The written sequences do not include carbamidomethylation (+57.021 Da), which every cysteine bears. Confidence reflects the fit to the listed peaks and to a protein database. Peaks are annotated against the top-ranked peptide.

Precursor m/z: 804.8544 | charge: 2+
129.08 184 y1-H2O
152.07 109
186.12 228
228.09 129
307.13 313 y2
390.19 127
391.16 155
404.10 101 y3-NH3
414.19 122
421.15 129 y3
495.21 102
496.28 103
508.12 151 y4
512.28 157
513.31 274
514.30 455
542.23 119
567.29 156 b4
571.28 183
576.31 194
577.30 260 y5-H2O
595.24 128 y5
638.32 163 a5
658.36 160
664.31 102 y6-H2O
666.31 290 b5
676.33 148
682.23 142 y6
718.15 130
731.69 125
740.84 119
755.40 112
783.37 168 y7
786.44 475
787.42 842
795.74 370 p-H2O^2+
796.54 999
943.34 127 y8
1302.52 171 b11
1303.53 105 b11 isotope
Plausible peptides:
1. LRCHVCTSSSNCK	firm
Chemical formula: C61H105N23O22S3; Theoretical neutral mass: 1607.6967 Da; Error: -1.5 ppm; Bonds covered: 8 of 12; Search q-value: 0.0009; Organism: Homo sapiens; Observed mass: 1607.694 Da; Termini: one end was not made by the enzyme; Order not fixed by the main ion series: L1-H4, C12-K13

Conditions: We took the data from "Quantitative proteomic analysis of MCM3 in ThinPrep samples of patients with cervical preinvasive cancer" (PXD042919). The origin of the sample is Homo sapiens. Recorded for this sample: material: cervical cytology cells (ThinPrep liquid-based sample); method: Orbitrap Fusion Lumos, DDA. The proteins were cleaved with trypsin. Low-resolution MS/MS; allow 0.5 m/z on fragment masses.